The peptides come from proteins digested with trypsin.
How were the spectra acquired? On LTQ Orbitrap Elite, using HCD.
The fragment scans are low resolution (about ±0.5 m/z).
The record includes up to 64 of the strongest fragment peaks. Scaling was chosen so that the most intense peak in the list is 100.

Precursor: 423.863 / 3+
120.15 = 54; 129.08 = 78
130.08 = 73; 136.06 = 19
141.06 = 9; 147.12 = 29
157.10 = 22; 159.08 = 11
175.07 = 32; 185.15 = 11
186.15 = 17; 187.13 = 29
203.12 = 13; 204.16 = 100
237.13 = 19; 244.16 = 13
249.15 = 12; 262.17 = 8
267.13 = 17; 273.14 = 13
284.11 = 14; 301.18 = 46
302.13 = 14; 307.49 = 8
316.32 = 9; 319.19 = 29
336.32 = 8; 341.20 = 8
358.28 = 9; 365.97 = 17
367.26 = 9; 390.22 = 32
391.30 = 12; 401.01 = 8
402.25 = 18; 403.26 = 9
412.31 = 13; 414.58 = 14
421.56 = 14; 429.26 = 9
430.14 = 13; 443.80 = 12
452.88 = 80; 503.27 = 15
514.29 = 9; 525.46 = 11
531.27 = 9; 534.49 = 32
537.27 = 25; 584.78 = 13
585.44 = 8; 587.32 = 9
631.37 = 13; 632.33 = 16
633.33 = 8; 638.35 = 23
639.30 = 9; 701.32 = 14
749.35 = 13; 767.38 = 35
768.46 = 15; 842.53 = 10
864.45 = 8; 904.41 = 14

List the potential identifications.
* TTYHETFADGK (confidence 0.99)

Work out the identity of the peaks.
m/z 147.12: y1
m/z 204.16: y2
m/z 319.19: y3
m/z 390.22: y4
m/z 537.27: y5
m/z 638.35: y6
m/z 767.38: y7
m/z 904.41: y8
m/z 452.88: y8^2
m/z 534.49: y9^2
m/z 584.78: y10^2
m/z 203.12: b2
m/z 503.27: b4
m/z 632.33: b5
m/z 367.26: b6^2
m/z 129.08: y1-H2O
m/z 187.13: y2-NH3
m/z 301.18: y3-H2O
m/z 185.15: b2-H2O
m/z 307.49: b5-H2O^2
m/z 358.28: b6-H2O^2
m/z 175.07: a2
m/z 186.15: y2-H2O or b2-NH3
m/z 120.15: imm. F
m/z 136.06: imm. Y
m/z 391.30: y4 iso1
m/z 633.33: b5 iso1
m/z 639.30: y6 iso1
m/z 768.46: y7 iso1

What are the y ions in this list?
y1, y2, y3, y4, y5, y6, y7, y8, y9 and y10.

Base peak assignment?
The ion y2 accounts for m/z 204.16: the last 2 residues (GK), charge 1+.

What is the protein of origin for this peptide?
Beta-xylanase (Ccel_2320, B8I5C0, Ruminiclostridium cellulolyticum), residues 33 to 43.